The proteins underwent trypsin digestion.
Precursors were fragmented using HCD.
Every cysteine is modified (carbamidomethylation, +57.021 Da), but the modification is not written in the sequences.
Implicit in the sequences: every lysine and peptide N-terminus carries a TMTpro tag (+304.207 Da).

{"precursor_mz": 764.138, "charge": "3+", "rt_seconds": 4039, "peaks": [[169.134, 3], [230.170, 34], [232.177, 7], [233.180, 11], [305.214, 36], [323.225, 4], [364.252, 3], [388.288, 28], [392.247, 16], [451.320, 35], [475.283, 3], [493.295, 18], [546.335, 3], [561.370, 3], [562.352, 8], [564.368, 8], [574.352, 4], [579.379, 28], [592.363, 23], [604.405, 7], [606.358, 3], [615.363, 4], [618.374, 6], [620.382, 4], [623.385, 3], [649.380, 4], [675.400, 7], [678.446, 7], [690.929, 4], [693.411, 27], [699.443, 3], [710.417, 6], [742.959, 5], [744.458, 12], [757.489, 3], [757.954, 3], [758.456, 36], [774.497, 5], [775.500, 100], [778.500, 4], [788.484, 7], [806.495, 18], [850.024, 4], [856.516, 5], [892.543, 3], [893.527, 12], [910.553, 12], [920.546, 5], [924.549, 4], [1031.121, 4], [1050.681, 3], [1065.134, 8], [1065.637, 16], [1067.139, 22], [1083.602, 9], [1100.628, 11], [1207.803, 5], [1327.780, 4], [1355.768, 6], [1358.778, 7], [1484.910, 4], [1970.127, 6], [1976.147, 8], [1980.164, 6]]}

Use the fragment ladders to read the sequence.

Charge 3+ and m/z 764.138 put the neutral mass of the precursor at 2289.392 Da.

y ladder, read from the C-terminal end, beginning with water plus a proton (19.018):
y1 451.320: +432.302 = K(+304.21)
y2 579.379: +128.059 = Q
y3 678.446: +99.067 = V
y4 775.500: +97.054 = P
y5 1207.803: +432.303 = K(+304.21)
y7 1484.910: +277.107 = possibly N + Y (order not shown)
The whole peptide (MH+) lies 805.49 above the last y ion, matching a gap, not read here

In the b series, reading runs from the N-terminus and begins at a proton (1.007):
b1 392.247: +391.240 = S with the terminal +304.21
b2 493.295: +101.048 = T
b3 592.363: +99.068 = V
b4 693.411: +101.048 = T
b5 806.495: +113.084 = L/I
b6 893.527: +87.032 = S
b7 1083.602: +190.075 = W(+3.99)

STVTLSW(kyn)KPVQK, calculated mass 2289.388 Da, is the peptide that was matched. The ladders do not distinguish L from I.

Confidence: fairly high
Fragment annotation: 775.500 (y4); 758.456 (b8²⁺); 305.214 (tag ion); 451.320 (y1); 579.379 (y2); 693.411 (b4); 592.363 (b3); 806.495 (b5); 493.295 (b2); 392.247 (b1); 893.527 (b6); 1083.602 (b7); 562.352 (y2-NH3); 564.368 (a3); 788.484 (b5-H2O); 678.446 (y3); 604.405 (y5²⁺); 675.400 (b4-H2O); 710.417 (internal-SW(kyn)K); 742.959 (y7²⁺); 1207.803 (y5); 920.546 (b11²⁺); 856.516 (b10²⁺); 574.352 (b3-H2O); 778.500 (a5); 850.024 (y9²⁺); 690.929 (y6-NH3²⁺); 1484.910 (y7); 364.252 (a1); 757.489 (y4-H2O); 475.283 (b2-H2O); 623.385 (internal-W(kyn)K); 699.443 (y6²⁺); 561.370 (y2-H2O)